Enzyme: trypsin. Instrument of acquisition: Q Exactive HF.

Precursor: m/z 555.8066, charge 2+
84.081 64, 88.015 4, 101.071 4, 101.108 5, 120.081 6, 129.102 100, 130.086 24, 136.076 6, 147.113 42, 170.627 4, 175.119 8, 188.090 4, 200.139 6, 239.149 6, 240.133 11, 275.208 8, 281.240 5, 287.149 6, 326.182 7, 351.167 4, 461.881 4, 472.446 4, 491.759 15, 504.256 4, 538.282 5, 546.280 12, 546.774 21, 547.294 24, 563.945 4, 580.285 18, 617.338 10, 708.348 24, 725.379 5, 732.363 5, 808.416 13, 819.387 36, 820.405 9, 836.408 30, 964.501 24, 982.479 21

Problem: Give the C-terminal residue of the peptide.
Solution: Lysine (K)

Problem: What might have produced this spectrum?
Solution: FRFEQQKK (confidence 98%)

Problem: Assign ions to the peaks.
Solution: y1-18 at 129.102; K-17 immonium at 84.081; y1 at 147.113; b6-17 at 819.387; b6 at 836.408; prec-17(2+) at 547.294; y1-17 at 130.086; b7 at 964.501; b5 at 708.348; b4 at 580.285; a6 at 808.416; y2 at 275.208; b2-17 at 287.149; F immonium at 120.081; K immonium at 101.108; Q immonium at 101.071